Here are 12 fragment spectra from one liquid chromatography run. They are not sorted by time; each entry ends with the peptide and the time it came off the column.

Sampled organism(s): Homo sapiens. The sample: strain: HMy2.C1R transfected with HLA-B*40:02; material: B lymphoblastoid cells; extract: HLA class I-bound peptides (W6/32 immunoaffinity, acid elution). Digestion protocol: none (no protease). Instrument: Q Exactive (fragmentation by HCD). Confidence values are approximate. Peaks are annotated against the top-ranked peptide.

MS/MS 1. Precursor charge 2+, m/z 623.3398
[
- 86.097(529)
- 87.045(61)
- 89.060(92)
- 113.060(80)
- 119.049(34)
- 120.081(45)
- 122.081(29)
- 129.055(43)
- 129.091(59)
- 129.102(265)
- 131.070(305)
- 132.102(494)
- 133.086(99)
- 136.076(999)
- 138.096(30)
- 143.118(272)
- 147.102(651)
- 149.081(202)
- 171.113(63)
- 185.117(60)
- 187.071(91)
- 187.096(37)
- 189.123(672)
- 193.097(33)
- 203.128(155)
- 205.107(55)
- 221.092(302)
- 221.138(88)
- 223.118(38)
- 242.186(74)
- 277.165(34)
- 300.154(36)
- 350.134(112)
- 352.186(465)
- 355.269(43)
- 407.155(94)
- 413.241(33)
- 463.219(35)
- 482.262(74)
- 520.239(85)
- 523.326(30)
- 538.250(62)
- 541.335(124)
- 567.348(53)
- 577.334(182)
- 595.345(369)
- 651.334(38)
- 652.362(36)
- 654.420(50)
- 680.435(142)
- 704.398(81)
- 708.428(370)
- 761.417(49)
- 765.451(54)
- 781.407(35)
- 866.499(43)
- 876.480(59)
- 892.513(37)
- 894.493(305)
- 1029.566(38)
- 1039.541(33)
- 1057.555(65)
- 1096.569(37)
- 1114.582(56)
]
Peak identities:
  136.076 Y immonium
  189.123 y(2)
  86.097 L/I immonium
  132.102 y(1)
  352.186 y(3)
  708.428 b(6)
  595.345 b(5)
  894.493 b(8)
  221.092 int. YG
  577.334 b(5)-H2O
  680.435 a(6)
  350.134 int. GEY
  407.155 int. GEYG
  187.071 int. GE
  520.239 y(5)-H2O
  242.186 int. LK
  482.262 b(4)
  1057.555 b(9)
  171.113 y(2)-H2O
  538.250 y(5)
  876.480 b(8)-H2O
  1114.582 b(10)
  765.451 b(7)
  567.348 a(5)
  866.499 a(8)
  355.269 int. LKL
  651.334 y(6)
  1029.566 a(9)
  1096.569 b(10)-H2O
  892.513 y(8)
  300.154 int. IGE
  463.219 y(4)-H2O
  413.241 int. LIGE
  193.097 int. YG-CO
  1039.541 b(9)-H2O
Top hit: [Gln->pyro-Glu]-QELKLIGEYGL (confidence 0.99)
Eluted at 104.7 min

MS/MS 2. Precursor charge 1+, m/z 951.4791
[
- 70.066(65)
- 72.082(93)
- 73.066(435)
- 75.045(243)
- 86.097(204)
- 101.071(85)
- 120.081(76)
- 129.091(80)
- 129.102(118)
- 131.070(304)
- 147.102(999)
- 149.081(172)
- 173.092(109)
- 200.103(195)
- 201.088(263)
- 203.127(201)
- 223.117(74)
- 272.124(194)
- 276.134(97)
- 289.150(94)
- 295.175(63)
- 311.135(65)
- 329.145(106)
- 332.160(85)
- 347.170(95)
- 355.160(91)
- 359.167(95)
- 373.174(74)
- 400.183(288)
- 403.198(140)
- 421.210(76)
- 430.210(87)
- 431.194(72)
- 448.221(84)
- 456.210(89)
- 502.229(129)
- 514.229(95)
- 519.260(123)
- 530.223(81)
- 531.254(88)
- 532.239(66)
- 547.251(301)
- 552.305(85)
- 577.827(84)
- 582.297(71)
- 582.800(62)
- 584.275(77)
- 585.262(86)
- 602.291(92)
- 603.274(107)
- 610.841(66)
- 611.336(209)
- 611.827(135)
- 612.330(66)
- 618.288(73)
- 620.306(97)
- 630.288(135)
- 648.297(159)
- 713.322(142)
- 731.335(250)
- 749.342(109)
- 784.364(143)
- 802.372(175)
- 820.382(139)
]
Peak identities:
  547.251 b(5)
  400.183 b(4)
  201.088 b(2)
  731.335 b(7)-H2O
  86.097 L/I immonium
  272.124 b(3)
  802.372 b(8)-H2O
  648.297 b(6)
  820.382 b(8)
  630.288 b(6)-H2O
  519.260 a(5)
  173.092 a(2)
  749.342 b(7)
  329.145 int. EAQ
  620.306 a(6)
  347.170 int. AQF
  101.071 Q immonium
  552.305 y(5)
  448.221 int. AQFT
  530.223 b(5)-NH3
  421.210 int. FTTA
  120.081 F immonium
  311.135 int. EAQ-H2O
Top hit: AEAQFTTAL (confidence 0.99)
Eluted at 69.7 min

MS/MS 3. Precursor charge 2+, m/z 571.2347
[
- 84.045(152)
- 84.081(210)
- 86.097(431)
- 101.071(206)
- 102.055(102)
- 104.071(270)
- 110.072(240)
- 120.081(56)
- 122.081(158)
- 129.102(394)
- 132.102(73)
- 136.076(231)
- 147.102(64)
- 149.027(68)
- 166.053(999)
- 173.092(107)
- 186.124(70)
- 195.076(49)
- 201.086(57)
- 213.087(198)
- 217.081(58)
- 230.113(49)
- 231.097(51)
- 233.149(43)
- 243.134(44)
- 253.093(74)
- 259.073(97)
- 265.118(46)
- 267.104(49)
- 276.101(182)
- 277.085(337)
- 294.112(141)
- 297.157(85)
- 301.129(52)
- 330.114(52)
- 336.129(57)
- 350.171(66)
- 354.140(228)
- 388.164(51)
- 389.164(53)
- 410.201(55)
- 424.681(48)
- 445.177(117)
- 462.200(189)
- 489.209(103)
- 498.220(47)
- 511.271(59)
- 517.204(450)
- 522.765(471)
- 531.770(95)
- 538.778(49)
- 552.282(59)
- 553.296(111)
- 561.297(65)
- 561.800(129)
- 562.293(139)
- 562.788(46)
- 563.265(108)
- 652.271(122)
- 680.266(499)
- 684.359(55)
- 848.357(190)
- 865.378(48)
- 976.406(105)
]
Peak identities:
  166.053 y(1)
  680.266 b(5)
  517.204 b(4)
  277.085 y(2)-NH3
  110.072 H immonium
  136.076 Y immonium
  354.140 b(3)
  101.071 Q immonium
  848.357 b(7)
  462.200 y(4)
  276.101 y(2)-H2O
  84.045 E-H2O immonium
  294.112 y(2)
  652.271 a(5)
  445.177 y(4)-NH3
  976.406 b(8)
  489.209 a(4)
  102.055 E immonium
  297.157 int. PAQ
  217.081 b(2)
  336.129 b(3)-H2O
  389.164 b(6)²⁺
  301.129 int. HY
  230.113 y(2)-CH4SO
  424.681 b(7)²⁺
Top hit: SEHYYPAQM[Oxidation] (confidence 0.99)
Eluted at 36.2 min

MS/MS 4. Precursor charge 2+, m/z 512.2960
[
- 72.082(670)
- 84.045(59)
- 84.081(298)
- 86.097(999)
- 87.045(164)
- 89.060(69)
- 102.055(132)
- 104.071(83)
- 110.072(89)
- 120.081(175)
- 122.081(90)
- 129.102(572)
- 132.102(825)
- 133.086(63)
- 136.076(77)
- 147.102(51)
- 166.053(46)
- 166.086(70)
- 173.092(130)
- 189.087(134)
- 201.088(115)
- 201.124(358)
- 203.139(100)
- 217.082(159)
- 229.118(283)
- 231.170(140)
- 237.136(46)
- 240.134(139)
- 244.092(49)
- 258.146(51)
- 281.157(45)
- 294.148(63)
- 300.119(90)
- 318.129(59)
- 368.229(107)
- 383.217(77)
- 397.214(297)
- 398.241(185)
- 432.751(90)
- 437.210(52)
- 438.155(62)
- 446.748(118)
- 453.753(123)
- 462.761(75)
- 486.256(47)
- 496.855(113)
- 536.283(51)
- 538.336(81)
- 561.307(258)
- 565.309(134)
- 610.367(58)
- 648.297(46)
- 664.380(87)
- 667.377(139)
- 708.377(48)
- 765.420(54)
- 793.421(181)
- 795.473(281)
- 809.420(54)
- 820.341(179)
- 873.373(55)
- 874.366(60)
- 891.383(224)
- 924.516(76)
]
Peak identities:
  86.097 L/I immonium
  132.102 y(1)
  72.082 V immonium
  201.124 a(2)
  84.081 K-NH3 immonium
  397.214 b(7)²⁺
  229.118 b(2)
  795.473 y(7)
  398.241 y(7)²⁺
  793.421 b(7)
  231.170 y(2)
  667.377 y(6)
  240.134 int. EK-H2O
  102.055 E immonium
  453.753 y(8)-H2O²⁺
  446.748 b(8)²⁺
  368.229 y(3)
  110.072 H immonium
  538.336 y(5)
  924.516 y(8)
  462.761 y(8)²⁺
  84.045 E-H2O immonium
  258.146 int. EK
  486.256 b(4)
  237.136 int. HV
Top hit: VEKEGIHVL (confidence 0.99)
Eluted at 46.9 min

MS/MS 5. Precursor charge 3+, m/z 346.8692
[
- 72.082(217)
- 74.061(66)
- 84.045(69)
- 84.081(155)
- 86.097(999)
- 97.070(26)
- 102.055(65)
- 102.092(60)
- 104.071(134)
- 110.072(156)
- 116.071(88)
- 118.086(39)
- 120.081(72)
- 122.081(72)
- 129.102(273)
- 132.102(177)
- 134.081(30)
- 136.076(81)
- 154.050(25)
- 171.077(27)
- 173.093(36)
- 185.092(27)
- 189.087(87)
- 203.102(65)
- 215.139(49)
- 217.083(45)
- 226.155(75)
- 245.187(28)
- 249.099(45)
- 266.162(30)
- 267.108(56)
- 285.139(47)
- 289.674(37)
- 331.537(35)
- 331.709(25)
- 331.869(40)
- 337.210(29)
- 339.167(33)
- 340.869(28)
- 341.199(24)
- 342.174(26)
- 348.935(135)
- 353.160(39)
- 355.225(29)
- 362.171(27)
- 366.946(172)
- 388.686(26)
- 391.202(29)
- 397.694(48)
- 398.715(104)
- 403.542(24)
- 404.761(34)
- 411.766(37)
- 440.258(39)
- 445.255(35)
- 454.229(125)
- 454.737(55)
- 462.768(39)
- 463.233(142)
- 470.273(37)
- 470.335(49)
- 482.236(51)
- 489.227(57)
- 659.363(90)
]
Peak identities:
  86.097 L/I immonium
  132.102 y(1)
  110.072 H immonium
  84.081 K-NH3 immonium
  189.087 a(2)
  84.045 E-H2O immonium
  102.055 E immonium
  482.236 b(4)
  470.335 y(4)
  285.139 b(5)²⁺
  217.083 b(2)
  411.766 y(7)²⁺
  340.869 prec-H2O³⁺
  245.187 y(2)
  341.199 prec-NH3³⁺
Top hit: SEHKSPKLL (confidence 0.98)
Eluted at 27.2 min

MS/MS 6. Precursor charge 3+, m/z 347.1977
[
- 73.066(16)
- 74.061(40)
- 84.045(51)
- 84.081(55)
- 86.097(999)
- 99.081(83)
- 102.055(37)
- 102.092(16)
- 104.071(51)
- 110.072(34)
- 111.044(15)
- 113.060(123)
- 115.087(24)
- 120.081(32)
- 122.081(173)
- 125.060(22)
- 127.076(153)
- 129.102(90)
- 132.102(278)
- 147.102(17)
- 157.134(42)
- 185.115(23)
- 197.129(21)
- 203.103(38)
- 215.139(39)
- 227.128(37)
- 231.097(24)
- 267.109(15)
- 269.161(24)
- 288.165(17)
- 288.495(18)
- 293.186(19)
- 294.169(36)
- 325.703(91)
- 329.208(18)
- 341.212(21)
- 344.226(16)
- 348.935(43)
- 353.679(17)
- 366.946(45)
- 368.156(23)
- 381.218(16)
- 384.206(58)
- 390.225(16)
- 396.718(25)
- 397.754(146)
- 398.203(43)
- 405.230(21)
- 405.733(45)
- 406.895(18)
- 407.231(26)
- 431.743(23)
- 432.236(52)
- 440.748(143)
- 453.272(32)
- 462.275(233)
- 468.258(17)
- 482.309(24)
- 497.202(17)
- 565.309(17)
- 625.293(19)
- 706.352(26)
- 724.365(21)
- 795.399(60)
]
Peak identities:
  86.097 L/I immonium
  132.102 y(1)
  795.399 b(7)
  84.081 K-NH3 immonium
  84.045 E-H2O immonium
  398.203 b(7)²⁺
  74.061 a(1)
  203.103 a(2)
  102.055 E immonium
  110.072 H immonium
  706.352 b(6)-H2O
  231.097 b(2)
  368.156 b(3)
  724.365 b(6)
  625.293 b(5)
  497.202 b(4)
  353.679 b(6)-H2O²⁺
  267.109 int. EH
Top hit: TEHEKVAIL (confidence 0.99)
Eluted at 45.2 min

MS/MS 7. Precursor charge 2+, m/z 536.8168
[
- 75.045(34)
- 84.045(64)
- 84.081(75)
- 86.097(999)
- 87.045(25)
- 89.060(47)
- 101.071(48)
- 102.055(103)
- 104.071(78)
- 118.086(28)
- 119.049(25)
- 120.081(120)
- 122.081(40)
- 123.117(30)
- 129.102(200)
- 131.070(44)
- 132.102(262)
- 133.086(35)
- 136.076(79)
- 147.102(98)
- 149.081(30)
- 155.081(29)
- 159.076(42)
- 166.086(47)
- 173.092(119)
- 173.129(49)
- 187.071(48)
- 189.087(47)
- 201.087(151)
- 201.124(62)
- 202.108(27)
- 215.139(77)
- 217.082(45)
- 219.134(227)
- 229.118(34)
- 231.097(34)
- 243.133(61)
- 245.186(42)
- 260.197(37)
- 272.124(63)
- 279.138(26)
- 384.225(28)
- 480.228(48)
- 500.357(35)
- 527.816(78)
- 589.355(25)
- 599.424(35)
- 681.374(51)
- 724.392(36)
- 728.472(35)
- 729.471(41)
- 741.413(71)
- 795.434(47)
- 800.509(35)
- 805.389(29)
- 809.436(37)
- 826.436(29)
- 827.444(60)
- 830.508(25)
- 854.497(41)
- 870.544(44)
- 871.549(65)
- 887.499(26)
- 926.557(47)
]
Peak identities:
  86.097 L/I immonium
  132.102 y(1)
  219.134 y(2)
  102.055 E immonium
  527.816 prec-H2O²⁺
  215.139 a(2)
  84.081 K-NH3 immonium
  741.413 b(6)
  84.045 E-H2O immonium
  201.124 y(2)-H2O
  243.133 b(2)
  101.071 Q immonium
  854.497 b(7)
  724.392 b(6)-NH3
Top hit: LEKELQISL (confidence 0.95)
Apparently also in the isolation window: AEAAEVILRV (2+, m/z 535.81): y(1) 118.086, b(2) 201.087, b(3) 272.124, y(4) 500.357, y(5) 599.424, y(8) 870.544
Eluted at 75.6 min

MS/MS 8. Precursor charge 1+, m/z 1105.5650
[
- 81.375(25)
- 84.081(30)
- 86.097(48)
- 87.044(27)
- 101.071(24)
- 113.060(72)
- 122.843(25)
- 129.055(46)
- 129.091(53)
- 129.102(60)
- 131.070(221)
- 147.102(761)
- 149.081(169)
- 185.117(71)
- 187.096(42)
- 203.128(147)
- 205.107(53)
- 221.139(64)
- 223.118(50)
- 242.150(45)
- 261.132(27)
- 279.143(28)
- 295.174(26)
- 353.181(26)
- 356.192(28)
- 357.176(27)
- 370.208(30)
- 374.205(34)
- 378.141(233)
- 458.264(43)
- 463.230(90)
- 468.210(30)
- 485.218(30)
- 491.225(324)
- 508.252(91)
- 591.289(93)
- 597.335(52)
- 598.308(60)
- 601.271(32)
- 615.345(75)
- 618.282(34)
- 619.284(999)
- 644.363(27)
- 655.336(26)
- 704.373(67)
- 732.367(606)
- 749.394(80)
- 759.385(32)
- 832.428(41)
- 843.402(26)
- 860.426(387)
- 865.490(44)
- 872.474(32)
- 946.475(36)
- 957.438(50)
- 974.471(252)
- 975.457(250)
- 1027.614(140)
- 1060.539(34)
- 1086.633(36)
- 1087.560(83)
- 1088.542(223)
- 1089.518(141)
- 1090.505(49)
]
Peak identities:
  619.284 b(5)
  732.367 b(6)
  860.426 b(7)
  491.225 b(4)
  974.471 b(8)
  378.141 b(3)
  1088.542 prec-NH3
  591.289 a(5)
  508.252 int. EHLQ
  463.230 a(4)
  1087.560 prec-H2O
  615.345 y(5)
  704.373 a(6)
  957.438 b(8)-NH3
  86.097 L/I immonium
  242.150 int. LQ
  865.490 y(7)
  832.428 a(7)
  946.475 a(8)
  374.205 y(3)
  601.271 b(5)-H2O
  370.208 int. QLQ
  356.192 y(3)-H2O
  843.402 b(7)-NH3
  101.071 Q immonium
Top hit: [Gln->pyro-Glu]-QEHLQLQNL (confidence 0.99)
Eluted at 78.7 min

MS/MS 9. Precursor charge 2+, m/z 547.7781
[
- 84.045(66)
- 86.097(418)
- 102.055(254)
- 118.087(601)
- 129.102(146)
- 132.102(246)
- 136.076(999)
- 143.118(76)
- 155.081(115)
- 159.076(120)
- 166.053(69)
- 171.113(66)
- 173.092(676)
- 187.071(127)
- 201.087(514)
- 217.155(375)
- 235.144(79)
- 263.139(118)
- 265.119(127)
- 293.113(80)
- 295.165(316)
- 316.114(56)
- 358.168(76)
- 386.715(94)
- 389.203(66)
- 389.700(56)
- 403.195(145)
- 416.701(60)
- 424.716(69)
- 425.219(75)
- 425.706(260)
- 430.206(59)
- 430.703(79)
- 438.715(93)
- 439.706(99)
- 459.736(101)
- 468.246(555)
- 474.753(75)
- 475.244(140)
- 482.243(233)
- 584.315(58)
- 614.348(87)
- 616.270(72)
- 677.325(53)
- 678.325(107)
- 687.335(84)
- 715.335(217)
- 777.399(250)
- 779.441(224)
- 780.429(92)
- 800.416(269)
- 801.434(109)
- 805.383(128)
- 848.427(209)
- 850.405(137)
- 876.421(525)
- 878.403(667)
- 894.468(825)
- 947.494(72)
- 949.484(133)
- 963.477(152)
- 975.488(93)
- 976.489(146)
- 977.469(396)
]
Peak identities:
  136.076 Y immonium
  894.468 y(8)
  173.092 a(2)
  878.403 b(8)
  118.087 y(1)
  201.087 b(2)
  977.469 b(9)
  217.155 y(2)
  102.055 E immonium
  779.441 y(7)
  715.335 b(7)
  850.405 a(8)
  263.139 int. VY
  439.706 b(8)²⁺
  430.703 b(8)-H2O²⁺
  235.144 int. VY-CO
  358.168 b(7)²⁺
  616.270 b(6)
  84.045 E-H2O immonium
  316.114 b(3)
Top hit: AEDGSRVYVV (confidence 0.99)
Eluted at 49.9 min

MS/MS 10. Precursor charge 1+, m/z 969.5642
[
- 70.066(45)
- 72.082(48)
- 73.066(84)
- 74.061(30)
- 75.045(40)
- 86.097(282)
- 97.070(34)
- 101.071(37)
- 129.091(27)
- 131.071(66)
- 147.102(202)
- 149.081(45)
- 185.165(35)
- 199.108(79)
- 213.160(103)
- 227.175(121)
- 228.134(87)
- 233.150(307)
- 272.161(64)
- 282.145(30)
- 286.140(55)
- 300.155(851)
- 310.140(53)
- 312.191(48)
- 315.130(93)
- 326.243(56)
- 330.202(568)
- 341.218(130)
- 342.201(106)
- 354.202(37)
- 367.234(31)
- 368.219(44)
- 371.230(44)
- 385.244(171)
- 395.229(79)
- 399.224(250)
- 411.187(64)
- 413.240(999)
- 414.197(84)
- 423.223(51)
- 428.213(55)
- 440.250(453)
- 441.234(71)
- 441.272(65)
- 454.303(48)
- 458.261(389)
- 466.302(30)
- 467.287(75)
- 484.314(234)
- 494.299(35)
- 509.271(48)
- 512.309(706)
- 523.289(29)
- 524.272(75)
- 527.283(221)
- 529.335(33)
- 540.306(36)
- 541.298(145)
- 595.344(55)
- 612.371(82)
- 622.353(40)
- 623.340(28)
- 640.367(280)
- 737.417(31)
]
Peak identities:
  413.240 b(4)
  300.155 b(3)
  512.309 b(5)
  330.202 y(3)
  440.250 y(4)-H2O
  458.261 y(4)
  233.150 y(2)
  86.097 L/I immonium
  640.367 b(6)
  484.314 a(5)
  385.244 a(4)
  341.218 int. LVQ
  227.175 int. IL
  342.201 int. DIL
  213.160 int. LV
  228.134 int. VQ
  612.371 a(6)
  395.229 b(4)-H2O
  199.108 int. PT
  441.234 y(4)-NH3
  441.272 int. DILV
  272.161 a(3)
  326.243 int. ILV
  72.082 V immonium
  454.303 int. ILVQ
  312.191 y(3)-H2O
  70.066 P immonium
  622.353 b(6)-H2O
  101.071 Q immonium
  540.306 y(5)-NH3
  185.165 int. LV-CO
  494.299 b(5)-H2O
  737.417 b(7)
  74.061 T immonium
  623.340 b(6)-NH3
Top hit: ADILVQPTL (confidence 0.99)
Eluted at 81.8 min

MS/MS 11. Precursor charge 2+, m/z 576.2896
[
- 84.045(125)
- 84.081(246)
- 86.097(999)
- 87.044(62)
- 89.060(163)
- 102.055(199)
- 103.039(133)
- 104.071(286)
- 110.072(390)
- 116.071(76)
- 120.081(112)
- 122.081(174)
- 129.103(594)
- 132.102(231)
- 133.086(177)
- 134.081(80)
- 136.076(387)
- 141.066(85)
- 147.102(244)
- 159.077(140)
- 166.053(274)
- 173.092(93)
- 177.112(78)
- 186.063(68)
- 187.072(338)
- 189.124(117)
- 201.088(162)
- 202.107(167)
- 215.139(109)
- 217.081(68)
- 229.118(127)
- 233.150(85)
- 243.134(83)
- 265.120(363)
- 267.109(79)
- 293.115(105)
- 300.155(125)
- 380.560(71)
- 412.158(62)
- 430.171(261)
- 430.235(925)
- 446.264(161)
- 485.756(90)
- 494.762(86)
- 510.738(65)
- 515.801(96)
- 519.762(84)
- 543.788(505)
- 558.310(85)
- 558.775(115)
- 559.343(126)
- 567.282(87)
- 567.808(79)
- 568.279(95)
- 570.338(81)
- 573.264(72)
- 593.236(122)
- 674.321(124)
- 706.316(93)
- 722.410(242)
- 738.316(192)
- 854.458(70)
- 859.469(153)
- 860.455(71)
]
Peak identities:
  86.097 L/I immonium
  430.235 y(7)²⁺
  110.072 H immonium
  136.076 Y immonium
  265.120 a(2)
  187.072 int. EG
  430.171 b(3)
  84.081 K-NH3 immonium
  722.410 y(6)
  132.102 y(1)
  102.055 E immonium
  446.264 y(4)
  859.469 y(7)
  159.077 int. EG-CO
  559.343 y(5)
  300.155 y(3)-H2O
  84.045 E-H2O immonium
  593.236 b(4)
  189.124 y(2)
  293.115 b(2)
  706.316 b(5)
  485.756 y(8)-H2O²⁺
  567.282 prec-H2O²⁺
  494.762 y(8)²⁺
  267.109 int. EH
  510.738 b(8)²⁺
  412.158 b(3)-H2O
Top hit: YEHYIKEGL (confidence 0.99)
Eluted at 48.1 min

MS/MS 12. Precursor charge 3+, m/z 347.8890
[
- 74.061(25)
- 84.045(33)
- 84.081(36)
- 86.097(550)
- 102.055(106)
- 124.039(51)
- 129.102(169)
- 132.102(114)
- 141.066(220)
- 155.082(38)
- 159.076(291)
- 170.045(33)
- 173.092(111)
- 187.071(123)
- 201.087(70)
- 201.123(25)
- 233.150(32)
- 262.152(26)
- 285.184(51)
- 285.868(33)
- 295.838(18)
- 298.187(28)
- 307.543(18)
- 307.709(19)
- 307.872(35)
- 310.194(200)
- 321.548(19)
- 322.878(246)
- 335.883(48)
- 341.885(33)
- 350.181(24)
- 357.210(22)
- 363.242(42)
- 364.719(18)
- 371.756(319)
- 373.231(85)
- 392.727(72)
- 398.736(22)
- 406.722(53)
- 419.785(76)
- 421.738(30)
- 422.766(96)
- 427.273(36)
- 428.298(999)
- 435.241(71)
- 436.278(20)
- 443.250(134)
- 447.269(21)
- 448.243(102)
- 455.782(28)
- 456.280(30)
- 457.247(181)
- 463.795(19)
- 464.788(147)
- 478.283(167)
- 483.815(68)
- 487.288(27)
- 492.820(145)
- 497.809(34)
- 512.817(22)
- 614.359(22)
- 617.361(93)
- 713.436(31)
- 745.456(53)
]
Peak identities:
  428.298 y(7)²⁺
  86.097 L/I immonium
  371.756 y(6)²⁺
  159.076 a(2)
  492.820 y(8)²⁺
  187.071 b(2)
  132.102 y(1)
  102.055 E immonium
  419.785 y(7)-NH3²⁺
  483.815 y(8)-H2O²⁺
  363.242 y(6)-NH3²⁺
  84.081 K-NH3 immonium
  427.273 b(7)²⁺
  285.868 y(7)³⁺
  341.885 prec-H2O³⁺
  84.045 E-H2O immonium
  456.280 b(8)²⁺ isotope
  455.782 b(8)²⁺
  447.269 b(8)-NH3²⁺
  307.709 y(5)²⁺
Top hit: GELKRRLGL (confidence 0.99)
Eluted at 41.1 min